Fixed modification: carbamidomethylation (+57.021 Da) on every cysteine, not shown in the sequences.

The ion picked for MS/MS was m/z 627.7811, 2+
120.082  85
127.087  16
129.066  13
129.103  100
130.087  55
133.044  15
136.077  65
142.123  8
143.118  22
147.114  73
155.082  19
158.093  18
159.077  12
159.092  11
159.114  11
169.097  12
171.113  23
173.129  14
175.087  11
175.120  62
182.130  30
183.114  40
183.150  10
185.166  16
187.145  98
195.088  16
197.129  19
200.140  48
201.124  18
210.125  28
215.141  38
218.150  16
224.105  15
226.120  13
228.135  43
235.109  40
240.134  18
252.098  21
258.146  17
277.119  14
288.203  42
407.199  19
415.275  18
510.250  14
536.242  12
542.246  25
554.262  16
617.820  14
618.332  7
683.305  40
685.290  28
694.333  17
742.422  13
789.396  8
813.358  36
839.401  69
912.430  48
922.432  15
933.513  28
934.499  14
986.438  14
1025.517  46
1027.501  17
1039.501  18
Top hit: NGPM[Oxidation]GVFEMEK [0.99]
Mods: oxidation on M4; Calculated monoisotopic mass: 1253.5420 Da; Error: +4.5 ppm; Explained intensity: 31%; From protein: Phosphoglycerate kinase 1, chloroplastic (PGK1, Q9LD57); Neutral mass: 1253.548 Da
Annotated peaks: y1 at 147.114; y3 at 407.199; y4 at 536.242; y5 at 683.305; y7 at 839.401; y8 at 986.438; y9^2 at 542.246; y1-H2O at 129.103; y1-NH3 at 130.087; y2-H2O at 258.146; y9-CH4SO^2 at 510.250; b3-NH3 at 252.098; imm F at 120.082

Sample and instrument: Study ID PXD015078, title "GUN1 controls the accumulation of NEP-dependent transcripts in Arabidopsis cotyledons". Organism: Arabidopsis thaliana. The sample: strain: Col-0; genotype: wild type; material: seedlings (cotyledons); treatment: none (no lincomycin); time: 6 days after sowing; extract: soluble protein fraction. Proteolysis was carried out with trypsin. Tandem mass spectra were obtained on Q Exactive.